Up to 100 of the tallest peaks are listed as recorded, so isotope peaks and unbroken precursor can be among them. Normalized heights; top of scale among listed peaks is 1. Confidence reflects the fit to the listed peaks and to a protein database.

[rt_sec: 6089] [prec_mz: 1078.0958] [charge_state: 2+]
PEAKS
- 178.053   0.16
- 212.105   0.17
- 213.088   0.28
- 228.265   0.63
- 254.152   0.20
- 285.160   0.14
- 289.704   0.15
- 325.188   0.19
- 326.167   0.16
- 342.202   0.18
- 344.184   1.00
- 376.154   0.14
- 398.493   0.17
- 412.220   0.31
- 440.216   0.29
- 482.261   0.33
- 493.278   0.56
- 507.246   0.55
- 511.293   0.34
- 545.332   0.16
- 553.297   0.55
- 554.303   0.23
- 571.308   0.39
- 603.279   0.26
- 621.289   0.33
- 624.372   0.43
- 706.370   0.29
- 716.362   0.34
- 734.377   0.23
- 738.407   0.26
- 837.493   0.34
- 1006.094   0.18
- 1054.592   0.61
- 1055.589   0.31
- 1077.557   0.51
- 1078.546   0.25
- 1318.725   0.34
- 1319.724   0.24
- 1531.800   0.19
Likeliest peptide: (cam)-VPASVLNVTYPNNLAVEIGK (tentative)
Precursor neutral mass: 2154.177 Da
What each peak is:
* 545.332 = y5
* 1054.592 = y10
* 1318.725 = y12
* 1531.800 = y14
* 254.152 = b2
* 325.188 = b3
* 412.220 = b4
* 511.293 = b5
* 624.372 = b6
* 738.407 = b7
* 837.493 = b8
* 493.278 = b5-H2O
* 342.202 = int. VEI
* 1055.589 = y10 iso1
* 1319.724 = y12 iso1

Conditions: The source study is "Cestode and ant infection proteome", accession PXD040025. Sample source (organism): Temnothorax nylanderi. The peptides result from digestion with trypsin. MS instrument: Q Exactive HF | fragmentation: HCD.